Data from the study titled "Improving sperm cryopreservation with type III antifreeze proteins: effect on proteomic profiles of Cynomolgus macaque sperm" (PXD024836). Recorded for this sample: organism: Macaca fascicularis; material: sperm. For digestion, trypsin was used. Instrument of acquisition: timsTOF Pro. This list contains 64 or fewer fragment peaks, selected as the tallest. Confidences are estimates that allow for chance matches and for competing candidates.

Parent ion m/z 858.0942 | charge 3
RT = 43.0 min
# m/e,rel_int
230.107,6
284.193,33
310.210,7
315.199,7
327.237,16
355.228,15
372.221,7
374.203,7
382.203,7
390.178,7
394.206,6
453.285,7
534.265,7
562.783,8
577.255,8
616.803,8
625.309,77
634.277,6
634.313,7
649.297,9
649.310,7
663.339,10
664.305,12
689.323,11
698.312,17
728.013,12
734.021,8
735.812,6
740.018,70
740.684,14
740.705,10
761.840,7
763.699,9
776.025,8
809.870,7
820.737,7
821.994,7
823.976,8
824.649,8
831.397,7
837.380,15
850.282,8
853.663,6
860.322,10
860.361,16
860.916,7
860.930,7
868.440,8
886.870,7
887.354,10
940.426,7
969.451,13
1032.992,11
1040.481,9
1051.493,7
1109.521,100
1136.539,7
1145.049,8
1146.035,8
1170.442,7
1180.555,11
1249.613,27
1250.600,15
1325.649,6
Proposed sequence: VLAAPGPTDETTGIPTLTSTSYSHR, 90%
Modified residues: none; Molecular formula: C111H178N30O40; Theoretical neutral mass: 2571.2817 Da; Share of listed intensity explained: 41%; Backbone bonds with an ion: 7 of 24; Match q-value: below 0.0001; Measured neutral mass: 2571.261 Da; Order not fixed by the main ion series: V1-L2, P5-I14, P15-T16, L17-T18, S19-T20, S21-R25
Peaks accounted for: 649.31 y5, 837.38 y7, 1051.49 y9, 1249.61 y11, 625.31 y11++, 1109.52 y21++, 1145.05 y22++, 763.70 y22+++, 1180.56 y23++, 284.19 b3, 355.23 b4, 616.80 y11-NH3++, 1136.54 y22-NH3++, 327.24 a4